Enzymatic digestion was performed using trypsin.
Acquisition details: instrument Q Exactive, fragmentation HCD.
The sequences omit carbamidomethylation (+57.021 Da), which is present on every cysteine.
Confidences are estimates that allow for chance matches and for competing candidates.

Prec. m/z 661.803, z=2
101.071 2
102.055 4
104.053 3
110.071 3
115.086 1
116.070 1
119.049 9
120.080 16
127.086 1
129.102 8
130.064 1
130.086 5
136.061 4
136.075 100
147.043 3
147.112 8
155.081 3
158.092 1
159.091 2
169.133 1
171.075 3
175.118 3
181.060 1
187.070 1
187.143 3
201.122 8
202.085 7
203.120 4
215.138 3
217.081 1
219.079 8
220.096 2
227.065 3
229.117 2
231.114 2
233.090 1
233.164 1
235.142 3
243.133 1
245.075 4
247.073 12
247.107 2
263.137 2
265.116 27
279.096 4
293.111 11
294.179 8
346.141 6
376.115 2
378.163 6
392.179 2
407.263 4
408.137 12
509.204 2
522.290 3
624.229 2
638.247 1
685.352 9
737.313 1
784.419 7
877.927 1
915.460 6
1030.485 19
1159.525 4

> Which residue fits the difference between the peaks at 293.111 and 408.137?
The residue matching the gap of 115.026 is asparagine (N) with deamidation, residue mass 115.027.

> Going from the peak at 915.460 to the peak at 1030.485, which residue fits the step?
The spacing of 115.025 matches asparagine (N) with deamidation, whose residue mass is 115.027.

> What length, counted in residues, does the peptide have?
10 residues.

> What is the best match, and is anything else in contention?
YEN[Deamidated]MVYDIFK - 99%

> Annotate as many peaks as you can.
  136.075 Y immonium
  265.116 a2
  1030.485 y8
  120.080 F immonium
  247.073 internal N[Deamidated]M
  408.137 b3
  293.111 b2
  685.352 y5
  201.122 internal DI-CO
  294.179 y2
  147.112 y1
  129.102 y1-H2O
  219.079 internal N[Deamidated]M-CO
  784.419 y6
  378.163 internal VYD
  915.460 y7
  346.141 internal N[Deamidated]MV
  130.086 y1-NH3
  102.055 E immonium
  279.096 internal YD
  245.075 internal EN[Deamidated]
  1159.525 y9
  203.120 internal MV-CO
  407.263 y3
  522.290 y4
  104.053 M immonium
  235.142 internal VY-CO
  227.065 internal EN[Deamidated]-H2O
  263.137 internal VY
  229.117 internal DI
  231.114 internal MV
  376.115 internal EN[Deamidated]M
  392.179 internal YDI
  509.204 internal N[Deamidated]MVY
  217.081 internal EN[Deamidated]-CO
  638.247 b5

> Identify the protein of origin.
Bm10631 (17DIII, Q71TT6), residues 92 to 101.

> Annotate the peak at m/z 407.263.
m/z 407.263 is y3: the last 3 residues (IFK), charge 1+.

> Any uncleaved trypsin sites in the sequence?
The peptide contains none.

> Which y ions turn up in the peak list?
y1, y2, y3, y4, y5, y6, y7, y8 and y9.